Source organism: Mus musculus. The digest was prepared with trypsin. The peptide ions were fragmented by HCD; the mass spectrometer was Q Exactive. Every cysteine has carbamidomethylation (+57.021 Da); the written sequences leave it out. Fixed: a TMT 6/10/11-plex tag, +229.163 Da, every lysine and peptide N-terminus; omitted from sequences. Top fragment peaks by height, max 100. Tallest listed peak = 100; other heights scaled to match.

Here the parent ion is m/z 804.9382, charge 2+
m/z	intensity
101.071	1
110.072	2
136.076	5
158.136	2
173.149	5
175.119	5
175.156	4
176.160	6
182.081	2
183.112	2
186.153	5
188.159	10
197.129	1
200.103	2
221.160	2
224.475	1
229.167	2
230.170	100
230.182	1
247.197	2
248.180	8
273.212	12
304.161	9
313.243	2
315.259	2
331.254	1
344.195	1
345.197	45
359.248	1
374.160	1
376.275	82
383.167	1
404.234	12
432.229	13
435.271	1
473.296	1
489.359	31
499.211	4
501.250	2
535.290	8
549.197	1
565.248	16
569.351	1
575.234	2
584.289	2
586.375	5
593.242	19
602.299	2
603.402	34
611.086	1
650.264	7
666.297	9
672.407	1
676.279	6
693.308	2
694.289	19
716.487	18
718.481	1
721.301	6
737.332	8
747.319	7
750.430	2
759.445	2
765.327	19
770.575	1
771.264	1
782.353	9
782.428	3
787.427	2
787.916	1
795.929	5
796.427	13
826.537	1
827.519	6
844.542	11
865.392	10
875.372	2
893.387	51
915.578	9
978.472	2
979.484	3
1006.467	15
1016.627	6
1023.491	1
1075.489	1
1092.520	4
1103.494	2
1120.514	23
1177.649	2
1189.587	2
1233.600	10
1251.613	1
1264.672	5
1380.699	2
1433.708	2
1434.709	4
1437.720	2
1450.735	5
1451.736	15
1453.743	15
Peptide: unassigned
Measured neutral mass: 1607.862 Da